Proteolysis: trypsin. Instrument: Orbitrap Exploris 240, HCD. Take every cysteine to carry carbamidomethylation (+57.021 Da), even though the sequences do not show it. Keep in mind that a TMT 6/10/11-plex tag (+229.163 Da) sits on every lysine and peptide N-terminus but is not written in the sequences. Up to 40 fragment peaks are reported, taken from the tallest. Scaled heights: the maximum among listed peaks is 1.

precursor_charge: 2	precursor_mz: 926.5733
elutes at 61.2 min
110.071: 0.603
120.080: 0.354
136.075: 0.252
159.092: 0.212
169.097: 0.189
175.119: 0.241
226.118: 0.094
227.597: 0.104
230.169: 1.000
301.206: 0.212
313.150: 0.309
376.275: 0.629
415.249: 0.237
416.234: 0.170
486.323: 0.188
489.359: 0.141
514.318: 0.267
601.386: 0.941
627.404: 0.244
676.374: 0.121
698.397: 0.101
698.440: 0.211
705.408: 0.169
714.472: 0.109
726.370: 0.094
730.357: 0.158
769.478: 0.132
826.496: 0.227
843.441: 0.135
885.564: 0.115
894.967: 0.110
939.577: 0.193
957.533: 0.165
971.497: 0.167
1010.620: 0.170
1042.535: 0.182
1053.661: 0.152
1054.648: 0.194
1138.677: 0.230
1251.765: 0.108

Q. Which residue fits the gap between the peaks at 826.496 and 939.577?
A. Gap: 113.081 | Match: leucine or isoleucine (L/I) | Residue mass: 113.084

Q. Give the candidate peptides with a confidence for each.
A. ANVIAAGLAQIPQK
Confidence: 99%

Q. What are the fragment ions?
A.
* 226.118 = int(PQ)
* 230.169 = tag ion
* 301.206 = b1
* 376.275 = y1
* 415.249 = b2
* 486.323 = a3
* 514.318 = b3
* 601.386 = y3
* 627.404 = b4
* 698.440 = b5
* 714.472 = y4
* 769.478 = b6
* 826.496 = b7
* 939.577 = b8
* 1010.620 = b9
* 1138.677 = b10
* 1251.765 = b11

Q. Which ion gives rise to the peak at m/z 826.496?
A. m/z 826.496 is identified as b7, representing the first 7 residues (ANVIAAG), charge 1+.